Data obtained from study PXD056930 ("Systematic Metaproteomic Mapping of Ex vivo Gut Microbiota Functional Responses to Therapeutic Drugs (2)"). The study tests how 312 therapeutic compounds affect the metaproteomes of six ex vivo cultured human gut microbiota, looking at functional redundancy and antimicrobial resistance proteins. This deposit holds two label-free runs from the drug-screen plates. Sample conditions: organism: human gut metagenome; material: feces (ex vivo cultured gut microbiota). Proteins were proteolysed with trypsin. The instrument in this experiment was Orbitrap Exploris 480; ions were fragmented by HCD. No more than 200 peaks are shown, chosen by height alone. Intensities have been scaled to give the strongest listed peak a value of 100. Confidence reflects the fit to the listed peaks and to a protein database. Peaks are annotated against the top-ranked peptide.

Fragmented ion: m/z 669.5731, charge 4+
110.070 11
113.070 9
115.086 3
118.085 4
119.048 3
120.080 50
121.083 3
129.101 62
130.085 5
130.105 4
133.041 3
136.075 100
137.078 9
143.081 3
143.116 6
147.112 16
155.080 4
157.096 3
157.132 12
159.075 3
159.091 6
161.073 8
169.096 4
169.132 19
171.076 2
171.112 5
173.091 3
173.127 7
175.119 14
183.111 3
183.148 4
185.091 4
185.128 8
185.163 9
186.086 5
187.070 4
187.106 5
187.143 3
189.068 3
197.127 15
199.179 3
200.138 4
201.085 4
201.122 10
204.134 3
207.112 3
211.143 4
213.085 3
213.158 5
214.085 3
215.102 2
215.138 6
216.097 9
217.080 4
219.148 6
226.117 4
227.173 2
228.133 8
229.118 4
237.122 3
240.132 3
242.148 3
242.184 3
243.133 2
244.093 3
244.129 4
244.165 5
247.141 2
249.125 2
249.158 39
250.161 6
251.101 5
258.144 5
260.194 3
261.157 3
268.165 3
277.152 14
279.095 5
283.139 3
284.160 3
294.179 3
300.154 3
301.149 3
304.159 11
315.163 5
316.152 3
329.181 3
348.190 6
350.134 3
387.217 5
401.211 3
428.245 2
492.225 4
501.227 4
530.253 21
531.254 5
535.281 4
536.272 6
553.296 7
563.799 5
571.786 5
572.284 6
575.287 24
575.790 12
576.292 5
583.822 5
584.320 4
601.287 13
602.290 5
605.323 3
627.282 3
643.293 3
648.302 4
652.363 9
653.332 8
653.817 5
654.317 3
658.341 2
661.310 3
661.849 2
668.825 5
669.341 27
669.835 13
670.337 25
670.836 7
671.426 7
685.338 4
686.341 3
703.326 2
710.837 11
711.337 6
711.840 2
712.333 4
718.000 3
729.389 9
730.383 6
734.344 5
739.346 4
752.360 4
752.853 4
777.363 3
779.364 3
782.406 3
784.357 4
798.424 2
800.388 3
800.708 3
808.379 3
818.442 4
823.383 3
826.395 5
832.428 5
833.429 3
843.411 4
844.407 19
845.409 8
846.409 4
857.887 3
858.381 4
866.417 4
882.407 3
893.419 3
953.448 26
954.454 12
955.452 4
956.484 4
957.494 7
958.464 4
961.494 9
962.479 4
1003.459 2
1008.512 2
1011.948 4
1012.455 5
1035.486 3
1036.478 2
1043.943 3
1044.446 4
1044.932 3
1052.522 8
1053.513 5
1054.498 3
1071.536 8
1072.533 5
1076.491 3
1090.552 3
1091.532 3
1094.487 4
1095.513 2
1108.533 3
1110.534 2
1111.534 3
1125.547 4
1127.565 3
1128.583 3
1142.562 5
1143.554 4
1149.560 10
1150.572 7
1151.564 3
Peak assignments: 175.119 y1, 304.159 y2, 530.253 y4, 601.287 y5, 301.149 y5^2+, 729.389 y6, 844.407 y7, 957.494 y8, 1071.536 y9, 536.272 y9^2+, 1142.562 y10, 571.786 y10^2+, 653.332 y11^2+, 710.837 y12^2+, 784.357 y13^2+, 857.887 y14^2+, 1043.943 y18^2+, 800.388 y21^3+, 277.152 b2, 348.190 b3, 961.494 b9, 826.395 y7-H2O, 1054.498 y9-NH3, 1125.547 y10-NH3, 1011.948 y18-CH4SO^2+, 1090.552 b10-H2O, 1091.532 b10-NH3, 249.158 a2, 157.132 int LA-CO, 159.075 int DA-CO, 169.096 int AP, 173.091 int AE-CO, 185.128 int LA, 186.086 int AN, 187.070 int DA, 200.138 int KA, 201.085 int AE, 201.122 int ID-CO, 228.133 int NI, 229.118 int ID, 242.184 int LK, 244.093 int GDA, 244.129 int DK, 251.101 int DY-CO, 279.095 int DY, 315.163 int DKA, 350.134 int DYA, 428.245 int IDKA, 120.080 immonium F, 136.075 immonium Y, 121.083 immonium F M+1, 137.078 immonium Y M+1, 250.161 a2 M+1, 531.254 y4 M+1, 572.284 y10^2+ M+1, 602.290 y5 M+1, 711.337 y12^2+ M+1, 711.840 y12^2+ M+2, 845.409 y7 M+1, 846.409 y7 M+2, 858.381 y14^2+ M+1, 1012.455 y18-CH4SO^2+ M+1, 1044.446 y18^2+ M+1, 1072.533 y9 M+1
Candidate sequences:
- YLALKGDAEFM(+15.99)DYANIDKAPEER (almost certain)
Modified residues: oxidation on M11
Monoisotopic mass: 2674.2585 Da
Precursor mass error: +1.8 ppm
Cleavages seen: 16 of 22
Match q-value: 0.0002
Observed mass: 2674.263 Da